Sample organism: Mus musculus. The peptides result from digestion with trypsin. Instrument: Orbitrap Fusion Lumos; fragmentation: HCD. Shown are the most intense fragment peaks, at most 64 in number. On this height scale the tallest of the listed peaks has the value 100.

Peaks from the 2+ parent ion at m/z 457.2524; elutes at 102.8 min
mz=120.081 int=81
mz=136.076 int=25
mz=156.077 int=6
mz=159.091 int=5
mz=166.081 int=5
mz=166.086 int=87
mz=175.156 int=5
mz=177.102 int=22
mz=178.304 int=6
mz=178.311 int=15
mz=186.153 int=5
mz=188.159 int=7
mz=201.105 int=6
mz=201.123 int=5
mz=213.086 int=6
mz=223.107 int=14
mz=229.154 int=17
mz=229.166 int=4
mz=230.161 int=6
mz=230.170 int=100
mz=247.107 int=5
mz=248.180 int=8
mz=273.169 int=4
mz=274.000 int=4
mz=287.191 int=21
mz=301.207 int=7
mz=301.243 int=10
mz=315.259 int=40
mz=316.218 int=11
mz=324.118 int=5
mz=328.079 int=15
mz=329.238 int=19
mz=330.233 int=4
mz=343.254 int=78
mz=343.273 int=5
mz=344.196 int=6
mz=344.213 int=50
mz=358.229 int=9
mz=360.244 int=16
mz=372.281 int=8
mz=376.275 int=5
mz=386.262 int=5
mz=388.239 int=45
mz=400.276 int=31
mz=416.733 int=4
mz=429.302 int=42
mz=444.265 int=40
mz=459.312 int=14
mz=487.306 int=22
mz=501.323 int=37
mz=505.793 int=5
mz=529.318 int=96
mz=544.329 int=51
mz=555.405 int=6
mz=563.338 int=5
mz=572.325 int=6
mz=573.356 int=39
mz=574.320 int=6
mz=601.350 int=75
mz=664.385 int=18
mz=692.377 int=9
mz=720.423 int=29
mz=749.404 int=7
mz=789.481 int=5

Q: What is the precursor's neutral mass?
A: In daltons, 912.490, from (m/z − 1.00728) × 2.

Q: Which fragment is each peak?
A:
- 120.08: imm. F
- 166.09: y1
- 230.17: whole tag
- 287.19: b1
- 360.24: a2
- 388.24: b2
- 459.31: a3
- 487.31: b3
- 544.33: b4
- 573.36: a5
- 601.35: b5

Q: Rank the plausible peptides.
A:
#1 (+229.16)-GTVGGFF (confidence 0.98)

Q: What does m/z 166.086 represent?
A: Ion y1 is the peak at m/z 166.086: the last residue (F), charge 1+.

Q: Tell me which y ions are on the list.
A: y1.

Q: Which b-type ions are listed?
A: b1, b2, b3, b4 and b5.